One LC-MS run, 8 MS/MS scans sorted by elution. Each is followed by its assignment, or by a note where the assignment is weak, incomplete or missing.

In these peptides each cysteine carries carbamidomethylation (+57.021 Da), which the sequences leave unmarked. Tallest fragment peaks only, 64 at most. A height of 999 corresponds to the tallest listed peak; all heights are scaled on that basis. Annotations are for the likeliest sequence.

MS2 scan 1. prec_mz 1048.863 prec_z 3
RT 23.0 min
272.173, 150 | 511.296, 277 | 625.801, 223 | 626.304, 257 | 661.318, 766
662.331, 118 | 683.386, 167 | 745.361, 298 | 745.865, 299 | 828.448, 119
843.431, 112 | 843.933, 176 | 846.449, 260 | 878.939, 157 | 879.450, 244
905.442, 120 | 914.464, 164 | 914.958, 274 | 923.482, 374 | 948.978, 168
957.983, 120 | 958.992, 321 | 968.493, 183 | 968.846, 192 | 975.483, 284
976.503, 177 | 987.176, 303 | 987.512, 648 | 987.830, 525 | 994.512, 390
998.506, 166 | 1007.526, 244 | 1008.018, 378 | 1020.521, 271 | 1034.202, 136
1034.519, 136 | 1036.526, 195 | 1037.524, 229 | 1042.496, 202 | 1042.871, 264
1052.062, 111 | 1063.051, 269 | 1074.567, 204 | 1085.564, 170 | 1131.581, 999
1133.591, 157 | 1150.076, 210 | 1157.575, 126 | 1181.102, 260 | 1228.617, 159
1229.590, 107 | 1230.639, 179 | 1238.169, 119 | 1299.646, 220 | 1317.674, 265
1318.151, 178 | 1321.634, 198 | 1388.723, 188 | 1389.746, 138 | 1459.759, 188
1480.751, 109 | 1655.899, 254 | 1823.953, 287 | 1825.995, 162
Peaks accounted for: no assignments
Match: unidentified

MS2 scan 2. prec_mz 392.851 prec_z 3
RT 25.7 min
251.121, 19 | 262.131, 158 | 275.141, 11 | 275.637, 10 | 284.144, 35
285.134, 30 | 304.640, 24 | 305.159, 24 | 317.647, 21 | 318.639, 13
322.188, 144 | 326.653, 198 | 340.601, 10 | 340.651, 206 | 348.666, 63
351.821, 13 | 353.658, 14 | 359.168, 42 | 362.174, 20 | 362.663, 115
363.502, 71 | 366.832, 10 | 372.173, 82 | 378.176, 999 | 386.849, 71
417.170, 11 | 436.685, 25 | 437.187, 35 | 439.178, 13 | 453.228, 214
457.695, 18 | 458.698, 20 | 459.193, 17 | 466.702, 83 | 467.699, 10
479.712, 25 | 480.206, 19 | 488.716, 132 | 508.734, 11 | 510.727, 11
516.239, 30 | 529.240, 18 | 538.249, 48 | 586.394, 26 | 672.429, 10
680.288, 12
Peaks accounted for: 305.159 [y2-NH3], 322.188 [y2], 359.168 [y9³⁺], 386.849 [prec-H2O³⁺], 439.178 [y7²⁺], 453.228 [y3], 479.712 [y8-H2O²⁺], 480.206 [y8-NH3²⁺], 488.716 [y8²⁺], 529.240 [y9-H2O²⁺], 538.249 [y9²⁺]
Match: TVVTGVEMFR + a calcium ion in place of two protons (+37.947 Da) (site open)
ID confidence: very likely

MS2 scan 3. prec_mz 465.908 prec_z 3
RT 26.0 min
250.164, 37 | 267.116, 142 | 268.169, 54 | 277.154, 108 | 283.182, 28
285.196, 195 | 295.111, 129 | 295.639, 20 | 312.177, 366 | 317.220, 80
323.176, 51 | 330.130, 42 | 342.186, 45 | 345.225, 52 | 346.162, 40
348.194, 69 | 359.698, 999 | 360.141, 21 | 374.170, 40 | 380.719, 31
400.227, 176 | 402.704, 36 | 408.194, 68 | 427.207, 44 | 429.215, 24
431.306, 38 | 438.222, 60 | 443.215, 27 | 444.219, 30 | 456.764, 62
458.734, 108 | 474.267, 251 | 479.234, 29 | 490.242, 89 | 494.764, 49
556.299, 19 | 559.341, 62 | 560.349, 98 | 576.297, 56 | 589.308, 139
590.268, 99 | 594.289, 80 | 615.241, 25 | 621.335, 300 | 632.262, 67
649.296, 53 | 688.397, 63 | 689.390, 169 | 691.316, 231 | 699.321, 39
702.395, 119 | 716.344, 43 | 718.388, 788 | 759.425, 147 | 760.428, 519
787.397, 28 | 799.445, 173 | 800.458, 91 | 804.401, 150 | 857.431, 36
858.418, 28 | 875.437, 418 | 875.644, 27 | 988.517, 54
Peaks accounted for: 295.639 [y4²⁺], 312.177 [y2], 346.162 [y5²⁺], 348.194 [internal-YIA], 402.704 [y6²⁺], 408.194 [b3], 427.207 [y3], 429.215 [y7-H2O²⁺], 438.222 [y7²⁺], 479.234 [internal-MYIA], 494.764 [y8²⁺], 576.297 [y9²⁺], 590.268 [y4], 691.316 [y5], 804.401 [y6], 857.431 [y7-H2O], 858.418 [y7-NH3], 875.437 [y7], 988.517 [y8]
Match: IMYIALTYDHR
ID confidence: near certain
Share of listed intensity explained: 24% | Termini: one end was not made by the enzyme

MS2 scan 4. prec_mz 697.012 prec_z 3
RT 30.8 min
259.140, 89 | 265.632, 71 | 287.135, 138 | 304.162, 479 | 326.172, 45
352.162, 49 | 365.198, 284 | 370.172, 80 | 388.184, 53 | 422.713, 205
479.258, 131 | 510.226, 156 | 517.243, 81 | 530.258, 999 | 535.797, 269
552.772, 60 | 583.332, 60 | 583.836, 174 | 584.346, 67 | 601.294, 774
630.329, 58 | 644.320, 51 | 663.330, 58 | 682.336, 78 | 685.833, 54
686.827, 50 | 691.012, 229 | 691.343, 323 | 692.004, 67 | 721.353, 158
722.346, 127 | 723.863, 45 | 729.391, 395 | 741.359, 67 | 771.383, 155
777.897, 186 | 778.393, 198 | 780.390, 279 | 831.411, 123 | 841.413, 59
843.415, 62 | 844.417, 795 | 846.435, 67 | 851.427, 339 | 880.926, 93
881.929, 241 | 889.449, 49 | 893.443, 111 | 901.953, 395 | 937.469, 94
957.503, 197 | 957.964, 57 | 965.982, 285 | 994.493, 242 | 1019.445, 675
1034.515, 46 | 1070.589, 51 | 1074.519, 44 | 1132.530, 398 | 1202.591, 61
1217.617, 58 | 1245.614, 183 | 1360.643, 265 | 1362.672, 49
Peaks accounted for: 259.140 [a4], 265.632 [y4²⁺], 287.135 [b4], 304.162 [y2], 365.198 [y6²⁺], 370.172 [b5-H2O], 388.184 [b5], 422.713 [y7²⁺], 479.258 [y8²⁺], 517.243 [b6-H2O], 530.258 [y4], 535.797 [y9²⁺], 601.294 [y5], 630.329 [b7-H2O], 644.320 [y17³⁺], 663.330 [y18³⁺], 685.833 [y11²⁺], 691.012 [prec-H2O³⁺], 691.343 [prec-NH3³⁺], 721.353 [y12²⁺], 729.391 [y6], 771.383 [b15-H2O²⁺], 777.897 [y13²⁺], 778.393 [y13²⁺+i], 780.390 [b15²⁺], 844.417 [y7], 851.427 [y14²⁺], 893.443 [b17²⁺], 901.953 [y15²⁺], 937.469 [y16²⁺], 957.503 [y8], 957.964 [b18²⁺], 965.982 [y17²⁺], 994.493 [y18²⁺], 1019.445 [b10], 1070.589 [y9], 1132.530 [b11], 1217.617 [a12], 1245.614 [b12], 1360.643 [b13]
Match: TGGATFLAYDLIDKAPEER, carrying a sodium ion in place of a proton (+21.982 Da) at an undetermined site
ID confidence: very likely

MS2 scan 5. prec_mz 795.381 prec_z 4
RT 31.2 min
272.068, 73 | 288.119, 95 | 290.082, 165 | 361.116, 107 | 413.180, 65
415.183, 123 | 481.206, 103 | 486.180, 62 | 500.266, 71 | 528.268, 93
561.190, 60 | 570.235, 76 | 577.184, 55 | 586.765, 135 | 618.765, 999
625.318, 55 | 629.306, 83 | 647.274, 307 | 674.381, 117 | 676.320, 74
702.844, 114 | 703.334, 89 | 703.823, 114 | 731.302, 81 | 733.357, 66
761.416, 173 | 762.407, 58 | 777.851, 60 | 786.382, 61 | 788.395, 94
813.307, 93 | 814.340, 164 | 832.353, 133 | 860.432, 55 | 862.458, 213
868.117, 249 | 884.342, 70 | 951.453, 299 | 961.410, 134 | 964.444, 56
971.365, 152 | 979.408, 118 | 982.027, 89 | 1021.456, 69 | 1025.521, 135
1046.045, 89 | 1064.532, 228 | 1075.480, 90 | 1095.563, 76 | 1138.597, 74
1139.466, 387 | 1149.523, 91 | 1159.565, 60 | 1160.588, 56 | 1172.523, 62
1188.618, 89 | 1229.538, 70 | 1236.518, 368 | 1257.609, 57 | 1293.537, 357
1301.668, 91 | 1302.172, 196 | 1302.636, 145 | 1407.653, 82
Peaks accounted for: 288.119 [b3], 577.184 [b5], 674.381 [y7], 761.416 [y8], 862.458 [y9], 868.117 [y23³⁺], 971.365 [b8-H2O], 1025.521 [y10], 1046.045 [y19²⁺], 1095.563 [y20²⁺], 1138.597 [y11], 1188.618 [y21²⁺], 1301.668 [y23²⁺], 1302.172 [y23²⁺+i]
Match: SAECEPEWVESEHPLFILYTSGSTGKPK
ID confidence: very likely
Share of listed intensity explained: 21% | Termini: one end was not made by the enzyme

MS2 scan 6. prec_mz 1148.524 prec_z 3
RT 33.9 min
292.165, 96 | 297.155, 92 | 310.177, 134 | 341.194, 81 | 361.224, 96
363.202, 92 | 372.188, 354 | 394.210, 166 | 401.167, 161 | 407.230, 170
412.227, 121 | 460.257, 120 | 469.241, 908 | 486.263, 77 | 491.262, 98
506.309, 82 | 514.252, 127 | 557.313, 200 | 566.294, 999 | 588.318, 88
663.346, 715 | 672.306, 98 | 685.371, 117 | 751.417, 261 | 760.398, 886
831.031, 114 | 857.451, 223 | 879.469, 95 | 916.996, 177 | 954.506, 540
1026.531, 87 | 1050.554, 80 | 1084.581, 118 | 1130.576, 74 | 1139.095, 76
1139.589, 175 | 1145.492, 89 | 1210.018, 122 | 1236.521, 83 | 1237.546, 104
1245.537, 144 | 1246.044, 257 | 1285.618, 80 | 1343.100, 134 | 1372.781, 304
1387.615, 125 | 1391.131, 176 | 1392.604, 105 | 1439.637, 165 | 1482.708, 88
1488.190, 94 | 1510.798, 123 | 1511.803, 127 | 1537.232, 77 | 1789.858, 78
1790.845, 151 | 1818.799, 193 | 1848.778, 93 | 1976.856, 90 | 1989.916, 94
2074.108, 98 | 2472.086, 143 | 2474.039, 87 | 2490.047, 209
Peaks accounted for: 292.165 [internal-PPP], 297.155 [internal-PAQ], 363.202 [internal-APPP], 372.188 [y4], 394.210 [internal-PPAQ], 401.167 [b4], 460.257 [internal-PPPPA], 469.241 [y5], 491.262 [internal-PPPAQ], 514.252 [b5], 566.294 [y6], 588.318 [internal-PPPPAQ], 663.346 [y7], 760.398 [y8], 857.451 [y9], 954.506 [y10], 1145.492 [b21²⁺], 1210.018 [b22²⁺], 1236.521 [b23-H2O²⁺], 1245.537 [b23²⁺], 1246.044 [b23²⁺+i], 1391.131 [b26²⁺], 1439.637 [b27²⁺], 1818.799 [b16], 2490.047 [b23]
Match: GLDDIEMDDVDMDRVVGLDGEEAPPPPPPPAQG
ID confidence: very likely
Share of listed intensity explained: 61% | Termini: one end was not made by the enzyme

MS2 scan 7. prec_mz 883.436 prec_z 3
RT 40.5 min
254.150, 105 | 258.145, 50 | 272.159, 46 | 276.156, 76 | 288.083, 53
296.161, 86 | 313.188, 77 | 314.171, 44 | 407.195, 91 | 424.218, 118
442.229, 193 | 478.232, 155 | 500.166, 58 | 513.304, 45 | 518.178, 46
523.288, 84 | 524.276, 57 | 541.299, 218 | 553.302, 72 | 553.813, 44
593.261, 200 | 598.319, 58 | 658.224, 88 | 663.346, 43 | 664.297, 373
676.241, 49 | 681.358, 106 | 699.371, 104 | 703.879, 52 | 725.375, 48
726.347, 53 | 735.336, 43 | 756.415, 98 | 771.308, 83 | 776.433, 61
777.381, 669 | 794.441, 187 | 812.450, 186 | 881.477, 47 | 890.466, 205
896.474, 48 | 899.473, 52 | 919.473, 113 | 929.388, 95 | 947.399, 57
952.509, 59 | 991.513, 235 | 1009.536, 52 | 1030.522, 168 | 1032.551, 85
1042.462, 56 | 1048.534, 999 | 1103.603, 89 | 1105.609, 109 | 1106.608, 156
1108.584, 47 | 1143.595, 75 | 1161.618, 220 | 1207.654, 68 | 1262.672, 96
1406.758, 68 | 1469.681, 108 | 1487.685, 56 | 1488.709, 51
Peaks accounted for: 254.150 [internal-GTI-H2O], 258.145 [y2-H2O], 272.159 [internal-GTI], 276.156 [y2], 288.083 [internal-N(+0.98)GD], 296.161 [b3-H2O], 313.188 [internal-IAQ], 314.171 [b3], 407.195 [y3], 424.218 [b4-H2O], 442.229 [b4], 478.232 [y4], 513.304 [a5], 523.288 [b5-H2O], 524.276 [b5-NH3], 541.299 [b5], 593.261 [y5], 598.319 [b6], 664.297 [y6], 681.358 [b7-H2O], 699.371 [b7], 777.381 [y7], 794.441 [b8-H2O], 812.450 [b8], 881.477 [b9-H2O], 890.466 [y8], 952.509 [b10-H2O], 991.513 [y9], 1030.522 [y10-H2O], 1048.534 [y10], 1161.618 [y11], 1262.672 [y12], 1469.681 [b15-H2O], 1487.685 [b15]
Match: EIAQVGTISAN(+0.98)GDETIGTIIADAMEK
ID confidence: very likely
Share of listed intensity explained: 73%

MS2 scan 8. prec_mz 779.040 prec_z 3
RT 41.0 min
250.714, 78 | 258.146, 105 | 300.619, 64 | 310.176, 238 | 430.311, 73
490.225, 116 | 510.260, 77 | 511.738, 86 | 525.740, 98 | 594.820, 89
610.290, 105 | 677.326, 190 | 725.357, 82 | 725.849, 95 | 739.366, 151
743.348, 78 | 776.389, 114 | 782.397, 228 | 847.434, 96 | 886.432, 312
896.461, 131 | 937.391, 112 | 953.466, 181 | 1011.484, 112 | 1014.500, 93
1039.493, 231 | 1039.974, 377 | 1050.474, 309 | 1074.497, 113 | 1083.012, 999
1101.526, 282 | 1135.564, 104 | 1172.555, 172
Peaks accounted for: 258.146 [b3], 310.176 [y2], 510.260 [y4], 739.366 [y6], 886.432 [y7], 953.466 [y17²⁺], 1014.500 [y8], 1039.493 [y19²⁺], 1050.474 [b11], 1074.497 [y20-NH3²⁺], 1083.012 [y20²⁺], 1101.526 [y9], 1172.555 [y10]
Match: GLSGDDEVIAALASQFTQAEYK plus a sodium ion in place of a proton (+21.982 Da), site not determined
ID confidence: very likely

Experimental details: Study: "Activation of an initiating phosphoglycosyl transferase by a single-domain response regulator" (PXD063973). Sample organism: Myxococcus xanthus DK 1622. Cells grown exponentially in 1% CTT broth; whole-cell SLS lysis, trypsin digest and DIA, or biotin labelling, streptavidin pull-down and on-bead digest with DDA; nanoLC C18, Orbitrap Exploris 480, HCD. Sample conditions: strain: DK1622 background; material: cells. The protease here was trypsin. For these measurements the instrument was Orbitrap Exploris 480 and fragmentation was done by HCD.